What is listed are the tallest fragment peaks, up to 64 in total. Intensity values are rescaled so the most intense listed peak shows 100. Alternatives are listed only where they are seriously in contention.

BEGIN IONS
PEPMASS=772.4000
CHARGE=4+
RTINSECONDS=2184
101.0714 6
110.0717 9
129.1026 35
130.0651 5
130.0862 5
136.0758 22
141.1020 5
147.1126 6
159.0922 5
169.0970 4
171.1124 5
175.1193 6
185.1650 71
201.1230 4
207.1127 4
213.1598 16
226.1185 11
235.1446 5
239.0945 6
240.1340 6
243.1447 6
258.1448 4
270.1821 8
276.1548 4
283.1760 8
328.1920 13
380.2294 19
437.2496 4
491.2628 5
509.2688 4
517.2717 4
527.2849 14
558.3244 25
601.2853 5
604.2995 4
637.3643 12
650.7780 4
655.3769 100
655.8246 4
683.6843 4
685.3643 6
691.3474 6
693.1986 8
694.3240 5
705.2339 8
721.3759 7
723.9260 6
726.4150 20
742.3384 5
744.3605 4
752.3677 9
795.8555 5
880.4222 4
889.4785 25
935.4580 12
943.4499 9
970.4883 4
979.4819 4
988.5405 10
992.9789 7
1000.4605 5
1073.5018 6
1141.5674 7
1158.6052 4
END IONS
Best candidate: VIGANKN(+0.98)QEEEKSGKWEGLVYAPPGKEK
Assignment confidence: 40%
Other contenders: VIGAN(+0.98)KNQEEEKSGKWEGLVYAPPGKEK (prob. 25%); VIGANKNQ(+0.98)EEEKSGKWEGLVYAPPGKEK (prob. 20%); none of these (prob. 15%)
Protein: Thyroid hormone receptor-associated protein 3 (THRAP3, Q9Y2W1)
Residues: 456-483
Species: Homo sapiens
Measured neutral mass: 3085.571 Da
Ion assignments (first sequence):
  101.0714 Imm-Q
  129.1026 y(1)-H2O
  130.0862 y(1)-NH3
  136.0758 Imm-Y
  141.1020 internal AP-CO
  147.1126 y(1)
  159.0922 Imm-W
  169.0970 internal AP
  171.1124 internal IG
  185.1650 a(2)
  213.1598 b(2)
  243.1447 internal NK
  258.1448 y(2)-H2O
  270.1821 b(3)
  276.1548 y(2)
  283.1760 b(6)-H2O²⁺
  328.1920 y(6)²⁺
  380.2294 internal PPGK
  437.2496 b(5)-H2O
  509.2688 internal PPGKE
  558.3244 y(5)
  637.3643 y(6)-H2O
  655.3769 y(6)
  726.4150 y(7)
  889.4785 y(8)
  988.5405 y(9)

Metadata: Taxon: Homo sapiens. The sample: material: peripheral blood mononuclear cells; treatment: inflammatory stimulation plus dexamethasone; extract: nuclear proteins; method: Q Exactive LC-MS/MS. Proteins were digested with trypsin. The method of fragmentation was HCD.